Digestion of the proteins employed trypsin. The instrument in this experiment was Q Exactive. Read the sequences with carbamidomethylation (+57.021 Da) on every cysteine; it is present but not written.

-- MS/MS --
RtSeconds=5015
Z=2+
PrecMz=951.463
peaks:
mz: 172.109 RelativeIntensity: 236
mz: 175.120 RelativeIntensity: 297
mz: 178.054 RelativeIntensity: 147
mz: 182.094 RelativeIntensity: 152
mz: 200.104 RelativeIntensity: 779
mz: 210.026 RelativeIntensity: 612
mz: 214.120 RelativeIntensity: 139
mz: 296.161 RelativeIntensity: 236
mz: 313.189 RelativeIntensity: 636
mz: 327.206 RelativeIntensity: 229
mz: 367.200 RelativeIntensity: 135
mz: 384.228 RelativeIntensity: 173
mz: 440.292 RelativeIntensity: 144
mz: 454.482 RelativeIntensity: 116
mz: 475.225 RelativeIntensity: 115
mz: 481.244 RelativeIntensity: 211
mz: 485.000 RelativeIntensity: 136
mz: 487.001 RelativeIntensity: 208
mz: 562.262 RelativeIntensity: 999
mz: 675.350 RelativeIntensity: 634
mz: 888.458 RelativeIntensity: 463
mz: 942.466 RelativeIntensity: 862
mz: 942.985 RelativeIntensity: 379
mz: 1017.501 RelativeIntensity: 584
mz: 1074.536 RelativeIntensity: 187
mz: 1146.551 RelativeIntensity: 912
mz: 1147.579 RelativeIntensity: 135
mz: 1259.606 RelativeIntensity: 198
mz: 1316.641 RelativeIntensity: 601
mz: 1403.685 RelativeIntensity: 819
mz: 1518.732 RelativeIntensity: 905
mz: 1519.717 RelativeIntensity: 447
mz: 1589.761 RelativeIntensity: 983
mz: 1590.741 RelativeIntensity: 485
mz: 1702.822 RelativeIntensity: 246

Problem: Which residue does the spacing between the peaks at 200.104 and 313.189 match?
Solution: Difference 113.085, in line with leucine or isoleucine (L/I) (residue mass 113.084).

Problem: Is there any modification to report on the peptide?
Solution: No, there is none to report.

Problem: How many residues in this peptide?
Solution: 18 residues.

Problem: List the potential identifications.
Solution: QAIADSGLEENVISGNER
How sure: 99%

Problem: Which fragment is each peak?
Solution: 175.120 -> y1, 475.225 -> y4, 562.262 -> y5, 675.350 -> y6, 888.458 -> y8, 1017.501 -> y9, 1146.551 -> y10, 1259.606 -> y11, 1316.641 -> y12, 1403.685 -> y13, 1518.732 -> y14, 1589.761 -> y15, 1702.822 -> y16, 200.104 -> b2, 313.189 -> b3, 384.228 -> b4, 182.094 -> b2-18, 296.161 -> b3-17, 367.200 -> b4-17, 481.244 -> b5-18, 172.109 -> a2, 942.466 -> parent-18^2+, 214.120 -> internal-NV, 327.206 -> internal-NVI